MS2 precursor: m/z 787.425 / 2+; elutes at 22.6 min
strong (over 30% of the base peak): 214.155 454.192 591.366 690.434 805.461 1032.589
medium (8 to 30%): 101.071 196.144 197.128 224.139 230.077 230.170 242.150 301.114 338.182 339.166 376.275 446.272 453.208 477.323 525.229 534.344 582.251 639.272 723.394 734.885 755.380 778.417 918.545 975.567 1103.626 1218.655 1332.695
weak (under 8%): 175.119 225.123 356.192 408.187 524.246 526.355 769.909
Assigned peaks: 101.07 [a1] | 214.16 [a2] | 224.14 [b2-H2O] | 225.12 [b2-NH3] | 230.08 [internal-ND] | 230.17 [tag ion] | 242.15 [b2] | 301.11 [internal-NDA] | 338.18 [b3-H2O] | 339.17 [b3-NH3] | 356.19 [b3] | 376.28 [y1] | 453.21 [b4-H2O] | 454.19 [b4-NH3] | 477.32 [y2] | 524.25 [b5-H2O] | 525.23 [b5-NH3] | 534.34 [y3] | 582.25 [b6-NH3] | 591.37 [y4] | 639.27 [b7-NH3] | 690.43 [y5] | 723.39 [y13++] | 778.42 [prec-H2O++] | 805.46 [y6] | 918.55 [y7] | 975.57 [y8] | 1032.59 [y9] | 1103.63 [y10] | 1218.66 [y11] | 1332.70 [y12]
Possible identities:
- QINDAGGIDVGGTK[+229.1629], probability 99%
Monoisotopic mass: 1572.8310 Da
Cleavages seen: 13 of 13
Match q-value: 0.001
Protein's organism: Oceanidesulfovibrio marinus
Neutral mass: 1572.835 Da

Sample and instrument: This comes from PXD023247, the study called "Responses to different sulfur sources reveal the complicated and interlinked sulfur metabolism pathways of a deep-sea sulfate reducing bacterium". Organism of origin: Oceanidesulfovibrio marinus. Conditions of this sample: run type: fraction series; strain: CS1; material: cells. Digest: trypsin. The fragmentation method was HCD, and the measurements were made on Q Exactive Plus.